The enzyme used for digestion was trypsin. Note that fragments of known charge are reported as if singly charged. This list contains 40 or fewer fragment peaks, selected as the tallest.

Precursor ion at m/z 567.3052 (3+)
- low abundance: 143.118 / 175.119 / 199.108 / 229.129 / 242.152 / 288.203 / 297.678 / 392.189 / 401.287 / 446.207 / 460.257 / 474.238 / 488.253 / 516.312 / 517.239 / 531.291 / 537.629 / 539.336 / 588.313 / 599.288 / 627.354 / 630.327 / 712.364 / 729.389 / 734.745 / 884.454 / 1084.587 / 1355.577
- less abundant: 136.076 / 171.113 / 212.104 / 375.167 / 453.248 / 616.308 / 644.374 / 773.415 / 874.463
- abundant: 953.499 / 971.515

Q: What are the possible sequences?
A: VAAPNYLPTEQDILR (confidence 0.99)

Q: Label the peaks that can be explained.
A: 136.076: Imm-Y; 143.118: a2; 171.113: b2; 175.119: y1; 199.108: internal PT; 212.104: internal PN; 242.152: b3; 288.203: y2; 375.167: internal PNY; 401.287: y3; 446.207: internal APNY; 453.248: b5; 488.253: internal PNYL; 516.312: y4; 588.313: a6; 599.288: b6-NH3; 616.308: b6; 627.354: y5-NH3; 644.374: y5; 712.364: b7-NH3; 729.389: b7; 773.415: y6; 874.463: y7; 953.499: y8-H2O; 971.515: y8; 1084.587: y9

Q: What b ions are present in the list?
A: b2, b3, b5, b6 and b7.

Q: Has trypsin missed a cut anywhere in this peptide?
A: No.

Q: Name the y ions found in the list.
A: y1, y2, y3, y4, y5, y6, y7, y8 and y9.

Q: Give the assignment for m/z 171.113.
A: m/z: 171.113 | Ion: b2 | Description: the first 2 residues (VA), charge 1+